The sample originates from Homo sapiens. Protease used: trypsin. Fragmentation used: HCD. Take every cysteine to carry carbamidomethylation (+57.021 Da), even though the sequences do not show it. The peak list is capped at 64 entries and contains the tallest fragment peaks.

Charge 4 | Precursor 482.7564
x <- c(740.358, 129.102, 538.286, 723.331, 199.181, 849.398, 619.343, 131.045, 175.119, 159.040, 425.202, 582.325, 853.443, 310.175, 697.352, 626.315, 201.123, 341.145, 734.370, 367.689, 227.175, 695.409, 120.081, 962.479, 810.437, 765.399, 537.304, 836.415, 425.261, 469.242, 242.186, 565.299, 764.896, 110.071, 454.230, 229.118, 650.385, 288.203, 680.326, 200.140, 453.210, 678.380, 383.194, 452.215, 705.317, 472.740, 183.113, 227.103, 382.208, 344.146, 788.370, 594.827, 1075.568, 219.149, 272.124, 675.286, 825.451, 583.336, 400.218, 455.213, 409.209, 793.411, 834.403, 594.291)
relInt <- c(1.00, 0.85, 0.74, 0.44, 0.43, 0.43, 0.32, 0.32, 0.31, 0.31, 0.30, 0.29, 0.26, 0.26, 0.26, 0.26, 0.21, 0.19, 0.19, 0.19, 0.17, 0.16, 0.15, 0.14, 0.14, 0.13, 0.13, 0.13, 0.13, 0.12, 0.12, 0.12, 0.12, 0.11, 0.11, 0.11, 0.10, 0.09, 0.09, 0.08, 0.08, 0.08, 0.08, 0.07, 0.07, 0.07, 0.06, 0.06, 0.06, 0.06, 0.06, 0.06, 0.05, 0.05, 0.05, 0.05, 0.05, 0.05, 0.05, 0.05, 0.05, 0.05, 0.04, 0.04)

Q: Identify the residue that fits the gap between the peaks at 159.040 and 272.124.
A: The spacing of 113.084 matches leucine or isoleucine (L/I), whose residue mass is 113.084.

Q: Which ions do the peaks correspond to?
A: b6 at 740.36; y9²⁺ at 538.29; b6-NH3 at 723.33; internal IL-CO at 199.18; y7 at 849.40; y5 at 619.34; a1 at 131.05; y1 at 175.12; b1 at 159.04; y7²⁺ at 425.20; b7 at 853.44; y5²⁺ at 310.18; b5 at 626.32; internal LD-CO at 201.12; internal PEN at 341.15; y6 at 734.37; y6²⁺ at 367.69; internal IL at 227.18; y8 at 962.48; y13²⁺+i at 765.40; b7-NH3 at 836.42; y3 at 425.26; internal KPEN at 469.24; internal LK at 242.19; y13²⁺ at 764.90; imm(H) at 110.07; internal PENI at 454.23; internal LD at 229.12; y2 at 288.20; b3-NH3 at 383.19; y8-H2O²⁺ at 472.74; internal PE at 227.10; b3-H2O at 382.21; internal LDD at 344.15; y10²⁺ at 594.83; y9 at 1075.57; b2 at 272.12; a7 at 825.45; b3 at 400.22

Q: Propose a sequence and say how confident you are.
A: [Carbamyl]-DLKPENILLDDHGHIR (99%)

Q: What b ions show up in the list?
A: b1, b2, b3, b5, b6 and b7.

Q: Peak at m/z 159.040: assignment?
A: m/z 159.040 is b1: the first residue (D), charge 1+.

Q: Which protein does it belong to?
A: G protein-coupled receptor kinase 6 (GRK6, P43250), residues 311 to 326.